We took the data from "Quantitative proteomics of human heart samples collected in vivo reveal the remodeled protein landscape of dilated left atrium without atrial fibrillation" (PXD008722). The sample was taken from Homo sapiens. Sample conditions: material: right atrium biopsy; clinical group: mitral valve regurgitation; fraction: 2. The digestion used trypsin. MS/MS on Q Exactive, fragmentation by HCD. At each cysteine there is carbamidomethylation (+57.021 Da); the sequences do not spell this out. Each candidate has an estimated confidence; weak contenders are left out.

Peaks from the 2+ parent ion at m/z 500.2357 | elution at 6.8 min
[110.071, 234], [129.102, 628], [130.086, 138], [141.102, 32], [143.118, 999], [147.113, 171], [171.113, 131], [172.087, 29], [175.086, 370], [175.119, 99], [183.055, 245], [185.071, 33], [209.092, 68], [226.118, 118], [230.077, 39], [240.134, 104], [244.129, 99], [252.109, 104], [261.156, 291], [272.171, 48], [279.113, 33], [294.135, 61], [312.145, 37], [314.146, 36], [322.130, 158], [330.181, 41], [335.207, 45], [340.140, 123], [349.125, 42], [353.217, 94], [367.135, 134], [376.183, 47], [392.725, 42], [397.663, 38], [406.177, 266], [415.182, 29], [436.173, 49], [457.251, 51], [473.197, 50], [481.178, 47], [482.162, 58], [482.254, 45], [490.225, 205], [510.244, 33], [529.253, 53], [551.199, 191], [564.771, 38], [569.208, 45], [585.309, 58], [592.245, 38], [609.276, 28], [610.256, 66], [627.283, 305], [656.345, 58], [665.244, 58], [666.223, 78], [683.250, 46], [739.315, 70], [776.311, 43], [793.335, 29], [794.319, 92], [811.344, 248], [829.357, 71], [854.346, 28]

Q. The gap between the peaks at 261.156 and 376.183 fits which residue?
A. Gap of 115.027 observed, consistent with residue mass 115.027 for aspartate (D).

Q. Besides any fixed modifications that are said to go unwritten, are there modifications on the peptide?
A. Yes. What should be reported: oxidation on W3.

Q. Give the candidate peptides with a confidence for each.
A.
- GIW[Oxidation]HNDNK [good]

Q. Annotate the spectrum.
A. 143.12 is a2; 129.10 is y1-H2O; 627.28 is y5; 261.16 is y2; 406.18 is y6-H2O++; 811.34 is y6-H2O; 110.07 is immonium H; 490.23 is y4; 147.11 is y1; 130.09 is y1-NH3; 367.14 is int. HND; 171.11 is b2; 340.14 is int. W[Oxidation]H; 252.11 is int. HN; 244.13 is y2-NH3; 829.36 is y6; 739.32 is b6; 610.26 is y5-NH3; 473.20 is y4-NH3; 376.18 is y3; 481.18 is int. HNDN; 569.21 is int. W[Oxidation]HND; 230.08 is int. ND; 312.15 is int. W[Oxidation]H-CO; 314.15 is y5++; 510.24 is b4; 415.18 is y6++; 609.28 is y5-H2O

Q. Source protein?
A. Creatine kinase B-type (CKB, P12277), residues 216 to 223; it is shared, with other genes numbering 1.

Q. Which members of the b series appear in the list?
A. b2, b4 and b6.